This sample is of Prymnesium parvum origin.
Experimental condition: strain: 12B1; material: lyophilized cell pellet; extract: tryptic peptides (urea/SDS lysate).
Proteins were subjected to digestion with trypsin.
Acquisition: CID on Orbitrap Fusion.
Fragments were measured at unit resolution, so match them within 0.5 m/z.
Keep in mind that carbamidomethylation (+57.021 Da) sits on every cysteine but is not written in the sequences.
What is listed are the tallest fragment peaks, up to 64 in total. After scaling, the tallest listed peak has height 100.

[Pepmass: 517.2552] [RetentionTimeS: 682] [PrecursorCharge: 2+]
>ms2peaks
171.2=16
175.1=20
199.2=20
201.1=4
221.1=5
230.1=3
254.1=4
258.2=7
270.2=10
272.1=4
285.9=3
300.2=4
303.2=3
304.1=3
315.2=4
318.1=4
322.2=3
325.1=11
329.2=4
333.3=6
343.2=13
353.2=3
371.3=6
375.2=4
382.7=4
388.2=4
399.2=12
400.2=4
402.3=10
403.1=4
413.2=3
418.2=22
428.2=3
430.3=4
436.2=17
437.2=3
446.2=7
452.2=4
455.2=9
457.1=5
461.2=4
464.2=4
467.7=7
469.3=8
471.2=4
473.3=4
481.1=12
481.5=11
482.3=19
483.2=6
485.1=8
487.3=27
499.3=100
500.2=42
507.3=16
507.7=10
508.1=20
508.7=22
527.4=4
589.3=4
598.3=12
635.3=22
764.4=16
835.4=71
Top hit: VVAEQANM[Oxidation]R
Confidence: 99%
Mods: oxidation on M8
Elemental formula: C41H72N14O15S
Calculated monoisotopic mass: 1032.5022 Da
Precursor error: -6.2 ppm
Backbone bonds with an ion: 8 of 8
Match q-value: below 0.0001
Observed mass: 1032.496 Da
Peak identities:
  171.2 a2
  175.1 y1
  199.2 b2
  254.1 y4²⁺
  270.2 b3
  304.1 y2-H2O
  322.2 y2
  371.3 a4
  382.7 y6²⁺
  399.2 b4
  400.2 b4 13C
  418.2 y3-H2O or y7²⁺
  436.2 y3
  437.2 y3 13C
  467.7 y8²⁺
  499.3 a5
  507.3 y4
  508.1 prec-H2O²⁺
  527.4 b5
  598.3 b6
  635.3 y5
  764.4 y6
  835.4 y7